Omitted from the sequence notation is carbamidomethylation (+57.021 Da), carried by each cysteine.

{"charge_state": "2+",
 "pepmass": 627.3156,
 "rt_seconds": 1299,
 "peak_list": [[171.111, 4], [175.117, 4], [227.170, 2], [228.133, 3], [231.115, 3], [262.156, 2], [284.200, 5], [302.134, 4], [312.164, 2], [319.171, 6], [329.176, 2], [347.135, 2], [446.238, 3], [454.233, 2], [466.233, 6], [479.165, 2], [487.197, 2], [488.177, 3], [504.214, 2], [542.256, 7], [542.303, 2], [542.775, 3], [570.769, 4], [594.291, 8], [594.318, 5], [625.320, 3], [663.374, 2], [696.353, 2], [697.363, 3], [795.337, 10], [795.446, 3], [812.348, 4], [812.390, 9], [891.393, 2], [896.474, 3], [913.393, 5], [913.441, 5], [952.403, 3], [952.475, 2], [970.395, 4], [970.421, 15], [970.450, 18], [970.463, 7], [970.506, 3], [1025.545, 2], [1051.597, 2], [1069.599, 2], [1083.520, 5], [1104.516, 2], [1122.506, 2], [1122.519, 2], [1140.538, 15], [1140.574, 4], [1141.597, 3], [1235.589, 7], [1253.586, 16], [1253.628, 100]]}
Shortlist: {"IGLGTW[+31.9898]QFGSR": "strong"}
Mods: dioxidation on W6 | Elemental formula: C56H84N16O17 | Calculated monoisotopic mass: 1252.6200 Da | Precursor mass error: -2.7 ppm | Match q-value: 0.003
Fragment matches: 171.111 = b2, 175.117 = y1, 228.133 = internal-GLG, 262.156 = y2, 284.200 = b3, 302.134 = y3-NH3, 319.171 = y3, 329.176 = internal-GLGT, 466.233 = y4, 542.256 = y9^2, 570.769 = y10^2, 594.291 = y5, 795.337 = y6-NH3, 812.348 = y6, 913.393 = y7, 952.403 = y8-H2O, 970.450 = y8, 1083.520 = y9, 1122.519 = y10-H2O, 1140.538 = y10, 1253.628 = prec

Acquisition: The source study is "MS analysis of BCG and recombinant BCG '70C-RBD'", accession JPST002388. Recorded for this sample: organism: Mycobacterium bovis BCG; medium: Sauton medium; extract: SDS-PAGE gel band, in-gel trypsin digest. Cleavage enzyme: trypsin. Measured on TripleTOF 5600.